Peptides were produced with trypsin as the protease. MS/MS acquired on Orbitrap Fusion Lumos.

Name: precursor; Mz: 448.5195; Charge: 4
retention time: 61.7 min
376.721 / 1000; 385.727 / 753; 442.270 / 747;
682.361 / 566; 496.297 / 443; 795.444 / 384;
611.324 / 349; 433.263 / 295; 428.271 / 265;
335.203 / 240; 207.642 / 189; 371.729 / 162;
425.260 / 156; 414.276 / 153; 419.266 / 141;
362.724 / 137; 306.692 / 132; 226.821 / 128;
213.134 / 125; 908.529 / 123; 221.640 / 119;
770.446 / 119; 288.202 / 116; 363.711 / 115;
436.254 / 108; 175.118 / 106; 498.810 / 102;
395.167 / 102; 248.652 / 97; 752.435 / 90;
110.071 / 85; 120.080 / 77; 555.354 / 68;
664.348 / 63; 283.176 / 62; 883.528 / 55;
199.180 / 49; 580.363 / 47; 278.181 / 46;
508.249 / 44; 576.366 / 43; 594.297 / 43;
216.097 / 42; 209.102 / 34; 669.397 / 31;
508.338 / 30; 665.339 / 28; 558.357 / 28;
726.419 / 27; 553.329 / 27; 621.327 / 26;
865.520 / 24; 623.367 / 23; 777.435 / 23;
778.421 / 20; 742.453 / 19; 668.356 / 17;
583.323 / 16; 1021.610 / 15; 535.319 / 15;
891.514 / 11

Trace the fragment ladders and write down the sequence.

Precursor at m/z 448.5195 and 4+, hence neutral mass 1790.049 Da.

The y series is read from the C-terminus and starts from water plus a proton (19.018):
y1 175.118: +156.100 = R
y2 288.202: +113.084 = L/I
y3 425.260: +137.058 = H
y4 496.297: +71.037 = A
y5 611.324: +115.027 = D
y6 682.361: +71.037 = A
y7 795.444: +113.083 = L/I
y8 908.529: +113.085 = L/I
y9 1021.610: +113.081 = L/I
Last y ion to whole peptide (MH+): 769.45 = a gap, left open

Series: b; read from: N-terminus; start: a proton (1.007):
b1 442.270: +441.263 = H with the terminal +304.21
b2 555.354: +113.084 = L/I
b 669.397: +114.043 = a gap consistent with N, or G + G
b 770.446: +101.049 = T
b 883.528: +113.082 = L/I

Combined: [TMTpro]-HL(114.043 Da)TLLLADAHLR. These steps give only the mass of each gap. L = Leu or Ile.

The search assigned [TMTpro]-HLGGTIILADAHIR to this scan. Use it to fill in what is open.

Gap 114.043 -> GG (114.043)
Its calculated mass is 1790.049 Da, and the precursor gives 1790.049.

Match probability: 0.99
Peak assignments: 110.071 is H immonium; 175.118 is y1; 209.102 is internal-AH; 213.134 is y3++; 216.097 is internal-GGT; 221.640 is b1++; 248.652 is y4++; 278.181 is b2++; 288.202 is y2; 306.692 is b3++; 335.203 is b4++; 376.721 is b5-H2O++; 385.727 is b5++; 395.167 is internal-ADAH; 414.276 is a1; 425.260 is y3; 433.263 is b6-H2O++; 442.270 is b1; 496.297 is y4; 498.810 is b7++; 555.354 is b2; 594.297 is y5-NH3; 611.324 is y5; 664.348 is y6-H2O; 665.339 is y6-NH3; 669.397 is b4; 682.361 is y6; 742.453 is a5; 752.435 is b12++; 770.446 is b5; 777.435 is y7-H2O; 778.421 is y7-NH3; 795.444 is y7; 865.520 is b6-H2O; 883.528 is b6; 908.529 is y8; 1021.610 is y9